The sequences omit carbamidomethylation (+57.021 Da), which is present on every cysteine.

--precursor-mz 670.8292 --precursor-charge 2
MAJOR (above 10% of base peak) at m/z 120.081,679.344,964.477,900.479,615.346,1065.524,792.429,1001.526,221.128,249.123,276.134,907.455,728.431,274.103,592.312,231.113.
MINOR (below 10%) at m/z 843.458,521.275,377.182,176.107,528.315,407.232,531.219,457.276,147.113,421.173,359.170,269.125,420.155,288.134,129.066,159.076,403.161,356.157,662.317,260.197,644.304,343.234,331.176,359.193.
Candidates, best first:
* GAFTGDISANM(ox)IK (99%)
Modified residues: oxidation on M11
Calculated mass: 1339.6442 Da
Share of listed intensity explained: 95%
Bonds covered: 11 of 12
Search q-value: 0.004
Explained peaks:
- 120.081: imm(F)
- 129.066: b2
- 147.113: y1
- 159.076: int TG
- 221.128: int FT-28
- 231.113: int FT-18
- 249.123: int FT
- 260.197: y2
- 274.103: int TGD
- 276.134: b3
- 343.234: y3-64
- 359.170: b4-18
- 377.182: b4
- 407.232: y3
- 420.155: int SANM(ox)
- 421.173: int FTGD
- 457.276: y4-64
- 521.275: y4
- 528.315: y5-64
- 531.219: b6-18
- 592.312: y5
- 615.346: y6-64
- 644.304: b7-18
- 662.317: b7
- 679.344: y6
- 728.431: y7-64
- 792.429: y7
- 843.458: y8-64
- 900.479: y9-64
- 907.455: y8
- 964.477: y9
- 1001.526: y10-64
- 1065.524: y10

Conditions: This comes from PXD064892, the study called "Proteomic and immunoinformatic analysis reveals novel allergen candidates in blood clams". Peptides were produced with trypsin as the protease. The data come from Orbitrap Exploris 240.